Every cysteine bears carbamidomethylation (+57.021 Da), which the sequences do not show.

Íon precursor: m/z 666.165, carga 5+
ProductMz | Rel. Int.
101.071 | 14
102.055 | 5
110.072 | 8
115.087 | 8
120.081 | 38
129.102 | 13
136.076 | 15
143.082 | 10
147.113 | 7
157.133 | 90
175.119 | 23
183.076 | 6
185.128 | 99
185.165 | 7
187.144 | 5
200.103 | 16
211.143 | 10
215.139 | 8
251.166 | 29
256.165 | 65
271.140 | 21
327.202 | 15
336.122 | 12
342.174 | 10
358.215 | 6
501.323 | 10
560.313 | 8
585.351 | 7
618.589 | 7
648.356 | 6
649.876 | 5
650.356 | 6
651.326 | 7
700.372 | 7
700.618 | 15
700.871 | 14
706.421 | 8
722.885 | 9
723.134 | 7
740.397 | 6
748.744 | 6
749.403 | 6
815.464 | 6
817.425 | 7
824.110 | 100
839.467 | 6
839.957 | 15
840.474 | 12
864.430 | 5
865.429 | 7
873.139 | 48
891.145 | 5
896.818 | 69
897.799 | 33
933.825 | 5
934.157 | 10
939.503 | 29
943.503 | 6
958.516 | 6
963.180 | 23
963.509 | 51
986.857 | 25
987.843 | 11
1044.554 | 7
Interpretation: LAALAAQAFPERPHENAQLELVLEVDGLRR - confident
Mods: none; Bond coverage: 16 of 29; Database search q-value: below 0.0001; Protein: Tripartite motif-containing protein 3 (Trim3, Q9R1R2); Position in protein: 278-307; Species: Mus musculus; Residues whose order the peaks leave open: L1-A2, P10-E11, P13-Q18, L21-E24, V25-D26, G27-R29
Assigned peaks: 824.110 = y21 3+; 185.128 = b2; 157.133 = a2; 896.818 = y23 3+; 256.165 = b3; 963.509 = y25 3+ isotope; 873.139 = y22 3+; 120.081 = F immonium; 939.503 = y24 3+; 251.166 = y4 2+; 986.857 = y26 3+; 963.180 = y25 3+; 175.119 = y1; 271.140 = internal AAQ; 200.103 = internal AQ; 327.202 = internal AALA; 101.071 = Q immonium; 501.323 = y4; 143.082 = internal AA; 342.174 = internal AAQA; 115.087 = internal AA-CO; 110.072 = H immonium; 706.421 = y12 2+; 585.351 = y10 2+; 1044.554 = y18 2+; 358.215 = y6 2+; 839.467 = b9-H2O; 748.744 = y19 3+; 649.876 = y11 2+; 102.055 = E immonium

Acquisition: Sample species: Mus musculus. Recorded for this sample: genotype: wild type; material: forebrain; extract: integral membrane fraction (carbonate-extracted); time: adult. Digestion: trypsin.